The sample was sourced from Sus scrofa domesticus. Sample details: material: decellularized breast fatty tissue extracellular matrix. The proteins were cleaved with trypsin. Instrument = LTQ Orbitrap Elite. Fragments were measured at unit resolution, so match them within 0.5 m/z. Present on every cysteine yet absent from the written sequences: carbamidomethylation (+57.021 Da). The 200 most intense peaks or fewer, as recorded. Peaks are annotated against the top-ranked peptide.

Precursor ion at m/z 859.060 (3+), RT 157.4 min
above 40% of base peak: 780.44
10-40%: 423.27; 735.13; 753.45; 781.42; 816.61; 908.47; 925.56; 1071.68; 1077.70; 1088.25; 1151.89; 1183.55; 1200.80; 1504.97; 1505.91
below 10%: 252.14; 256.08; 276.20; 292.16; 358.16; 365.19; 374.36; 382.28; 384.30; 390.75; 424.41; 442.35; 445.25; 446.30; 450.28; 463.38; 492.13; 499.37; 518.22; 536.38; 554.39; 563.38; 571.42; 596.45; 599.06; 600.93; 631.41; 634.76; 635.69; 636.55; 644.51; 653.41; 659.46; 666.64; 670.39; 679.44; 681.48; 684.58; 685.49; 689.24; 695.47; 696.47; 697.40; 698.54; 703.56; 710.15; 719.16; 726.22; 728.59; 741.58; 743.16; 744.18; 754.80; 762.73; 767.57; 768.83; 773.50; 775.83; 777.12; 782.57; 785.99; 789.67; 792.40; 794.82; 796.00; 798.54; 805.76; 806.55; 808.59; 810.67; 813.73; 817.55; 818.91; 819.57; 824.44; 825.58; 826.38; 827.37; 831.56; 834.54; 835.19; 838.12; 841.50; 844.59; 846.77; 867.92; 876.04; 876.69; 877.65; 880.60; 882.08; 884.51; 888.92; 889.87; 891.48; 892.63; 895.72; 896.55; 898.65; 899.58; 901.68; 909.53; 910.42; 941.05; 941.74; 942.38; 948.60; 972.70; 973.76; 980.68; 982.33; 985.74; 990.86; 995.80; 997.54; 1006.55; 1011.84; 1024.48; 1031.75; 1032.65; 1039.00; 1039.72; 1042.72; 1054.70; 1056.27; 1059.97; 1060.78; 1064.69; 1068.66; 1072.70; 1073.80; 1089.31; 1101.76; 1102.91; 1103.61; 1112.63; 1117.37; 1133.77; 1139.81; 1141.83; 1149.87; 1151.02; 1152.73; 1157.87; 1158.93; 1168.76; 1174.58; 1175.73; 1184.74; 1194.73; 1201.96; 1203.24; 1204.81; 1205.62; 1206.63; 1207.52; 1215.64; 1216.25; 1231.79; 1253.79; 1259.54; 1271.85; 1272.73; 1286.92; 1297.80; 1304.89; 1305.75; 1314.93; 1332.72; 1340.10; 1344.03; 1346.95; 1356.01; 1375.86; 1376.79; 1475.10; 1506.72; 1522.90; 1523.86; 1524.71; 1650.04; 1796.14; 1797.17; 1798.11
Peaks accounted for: y3 +FEK (423.27) | y4 +M (554.39) | y6 +PE (780.44) | y7 +Q (908.47) | y8 +Y (1071.68) | y9 +E (1200.80) | y10 +A (1271.85) | y11++ +F (710.15) | y14++ +AFD (876.69) | y20++ (1151.89) | b5 (442.35) | b6 +G (499.37) | b8 +PV (695.47) | b10 +EA (895.72) | b11 +F (1042.72) | b12 +D (1157.87) | b13 +F (1304.89) | b14 +A (1375.86) | b15 +E (1504.97) | b17 +YQ (1796.14) | b17++ (898.65) | y9-NH3 (1183.55) | b15-H2O++ (744.18) | y3 isotope (424.41) | b8 isotope (696.47) | y6 isotope (781.42) | y7 isotope (909.53) | y8 isotope (1072.70) | b12 isotope (1158.93) | y9-NH3 isotope (1184.74) | y9 isotope (1201.96) | y10 isotope (1272.73) | b13 isotope (1305.75) | b14 isotope (1376.79) | b15 isotope (1505.91) | b17 isotope (1797.17)
Peptide call: ATTPAGPVEAFDFAEYQPEMFEK
Chance of being right: 99%
Formula: C118H167N25O38S | Theoretical neutral mass: 2574.1625 Da | Share of listed intensity explained: 42% | Bond coverage: 15 of 22 | Neutral mass: 2574.158 Da | Residues whose order the peaks leave open: A1-T3, P4-A5, P7-V8, P18-E19, F21-K23